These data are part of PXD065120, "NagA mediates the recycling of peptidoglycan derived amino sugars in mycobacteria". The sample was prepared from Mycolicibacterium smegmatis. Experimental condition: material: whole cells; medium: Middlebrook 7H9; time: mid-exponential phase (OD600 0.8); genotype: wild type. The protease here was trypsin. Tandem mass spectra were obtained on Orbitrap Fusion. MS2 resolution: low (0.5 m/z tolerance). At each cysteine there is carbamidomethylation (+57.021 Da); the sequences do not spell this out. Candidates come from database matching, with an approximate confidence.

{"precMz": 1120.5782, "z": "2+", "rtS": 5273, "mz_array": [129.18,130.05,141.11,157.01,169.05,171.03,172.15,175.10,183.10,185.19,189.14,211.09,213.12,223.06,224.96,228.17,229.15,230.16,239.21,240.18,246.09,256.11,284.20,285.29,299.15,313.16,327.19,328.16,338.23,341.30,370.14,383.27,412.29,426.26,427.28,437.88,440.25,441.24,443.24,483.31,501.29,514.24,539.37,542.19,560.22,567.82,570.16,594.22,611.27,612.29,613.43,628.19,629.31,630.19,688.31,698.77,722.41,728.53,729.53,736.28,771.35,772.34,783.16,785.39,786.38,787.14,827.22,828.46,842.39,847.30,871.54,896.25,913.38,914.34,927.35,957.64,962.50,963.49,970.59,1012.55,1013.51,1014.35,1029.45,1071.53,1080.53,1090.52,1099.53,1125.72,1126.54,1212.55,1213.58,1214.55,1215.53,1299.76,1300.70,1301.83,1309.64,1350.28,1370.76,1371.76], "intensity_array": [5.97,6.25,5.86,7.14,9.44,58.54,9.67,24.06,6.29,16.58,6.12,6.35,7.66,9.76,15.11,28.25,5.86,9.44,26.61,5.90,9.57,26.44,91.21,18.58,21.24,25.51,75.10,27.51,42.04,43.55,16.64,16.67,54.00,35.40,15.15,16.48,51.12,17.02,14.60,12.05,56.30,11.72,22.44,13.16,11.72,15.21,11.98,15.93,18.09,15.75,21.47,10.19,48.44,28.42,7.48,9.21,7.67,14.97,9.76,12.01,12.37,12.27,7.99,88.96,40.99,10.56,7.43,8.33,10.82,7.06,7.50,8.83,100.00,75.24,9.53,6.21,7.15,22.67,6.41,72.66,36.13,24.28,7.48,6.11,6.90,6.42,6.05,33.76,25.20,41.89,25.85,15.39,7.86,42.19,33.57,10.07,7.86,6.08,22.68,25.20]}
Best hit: VAIVGVGNCASSLVQGVQYYR
How sure: near certain
Could also be: none close
Formula: C98H158N28O30S
Monoisotopic mass: 2239.1419 Da
Backbone bonds with an ion: 17 of 20
Source protein: Inositol-3-phosphate synthase (ino1, A0R7G6)
Residues: 10-30
Species: Mycolicibacterium smegmatis
Measured neutral mass: 2239.142 Da
Marked peaks: 171.03 b2+, 175.10 y1+, 256.11 a3+, 284.20 b3+, 338.23 y2+, 383.27 b4+, 412.29 a5+, 440.25 b5+, 441.24 b5+ 13C, 483.31 y3-H2O+, 501.29 y3+, 539.37 b6+, 611.27 y4-H2O+, 629.31 y4+, 785.39 y6+, 786.38 y6+ 13C, 842.39 a9+ or y15-H2O++, 913.38 y7+, 914.34 y7+ 13C, 1012.55 y8+, 1013.51 y8+ 13C, 1071.53 y20++, 1125.72 y9+, 1126.54 y9+ 13C, 1212.55 y10+, 1213.58 y10+ 13C, 1299.76 y11+, 1300.70 y11+ 13C, 1309.64 b14-H2O+, 1370.76 y12+